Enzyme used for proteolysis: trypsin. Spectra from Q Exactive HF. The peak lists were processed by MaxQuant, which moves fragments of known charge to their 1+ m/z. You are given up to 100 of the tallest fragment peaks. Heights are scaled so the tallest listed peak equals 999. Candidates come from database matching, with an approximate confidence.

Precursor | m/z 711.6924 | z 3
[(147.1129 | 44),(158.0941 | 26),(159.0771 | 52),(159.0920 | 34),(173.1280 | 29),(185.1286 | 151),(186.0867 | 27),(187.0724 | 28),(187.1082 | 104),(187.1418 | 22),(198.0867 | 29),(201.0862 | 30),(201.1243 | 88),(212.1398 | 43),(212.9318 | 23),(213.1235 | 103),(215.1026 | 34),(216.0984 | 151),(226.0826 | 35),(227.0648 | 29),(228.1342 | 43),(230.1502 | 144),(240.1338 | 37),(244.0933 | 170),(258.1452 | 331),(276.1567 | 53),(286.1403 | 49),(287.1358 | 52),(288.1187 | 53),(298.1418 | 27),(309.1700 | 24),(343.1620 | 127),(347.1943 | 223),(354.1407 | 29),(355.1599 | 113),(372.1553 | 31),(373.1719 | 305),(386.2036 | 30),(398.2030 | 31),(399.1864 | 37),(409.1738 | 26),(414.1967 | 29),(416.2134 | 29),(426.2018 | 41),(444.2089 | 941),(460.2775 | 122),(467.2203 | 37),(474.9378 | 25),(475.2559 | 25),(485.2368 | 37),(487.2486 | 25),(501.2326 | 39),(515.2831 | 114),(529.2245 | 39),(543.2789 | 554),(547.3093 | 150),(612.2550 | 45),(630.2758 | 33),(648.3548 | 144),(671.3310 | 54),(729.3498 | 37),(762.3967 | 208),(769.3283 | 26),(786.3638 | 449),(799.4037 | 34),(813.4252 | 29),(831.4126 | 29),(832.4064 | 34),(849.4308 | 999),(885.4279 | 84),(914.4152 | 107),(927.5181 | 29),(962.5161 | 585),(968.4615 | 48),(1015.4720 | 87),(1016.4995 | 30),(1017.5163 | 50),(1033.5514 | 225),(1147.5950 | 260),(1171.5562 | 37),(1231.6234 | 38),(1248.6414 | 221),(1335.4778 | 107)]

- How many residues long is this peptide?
  Residue count: 20.

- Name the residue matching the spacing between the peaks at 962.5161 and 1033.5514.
  The interval measures 71.0353 and matches alanine (A), residue mass 71.0371.

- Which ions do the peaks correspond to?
    147.1129 y1+
  158.0941 int NA-CO
  159.0771 int DA-CO
  173.1280 int VT-CO
  185.1286 int AL
  186.0867 int NA
  187.0724 int DA
  187.1082 int DV-CO
  198.0867 int TN-H2O
  201.0862 int AE
  201.1243 int VT
  215.1026 int DV
  216.0984 int TN
  228.1342 int VQ
  230.1502 a2+
  240.1338 b2-H2O+
  244.0933 int QD
  258.1452 b2+
  276.1567 y2+
  286.1403 int DAV
  287.1358 int TNA
  288.1187 int TDA
  343.1620 int VQD
  347.1943 y3+
  355.1599 b3-H2O+
  373.1719 b3+
  386.2036 int VTNA
  414.1967 int DAVQ
  416.2134 y8-H2O++
  426.2018 b4-H2O+
  444.2089 b4+
  460.2775 y4+
  515.2831 a5+
  543.2789 b5+
  547.3093 y5+
  648.3548 y6+
  671.3310 b6+
  762.3967 y7+
  786.3638 b7+
  832.4064 y8-NH3+
  849.4308 y8+
  885.4279 b8+
  962.5161 y9+
  968.4615 b9-H2O+
  1033.5514 y10+
  1147.5950 y11+
  1171.5562 b11+
  1231.6234 y12-NH3+
  1248.6414 y12+

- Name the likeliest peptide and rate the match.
  [Carbamidomethyl]-VTDAVQDVTNALSNTSIAEK
Reliability: 0.85
Competing matches: VTD[Carbamidomethyl]AVQDVTNALSNTSIAEK [0.05]
The doubt is over which residue is modified.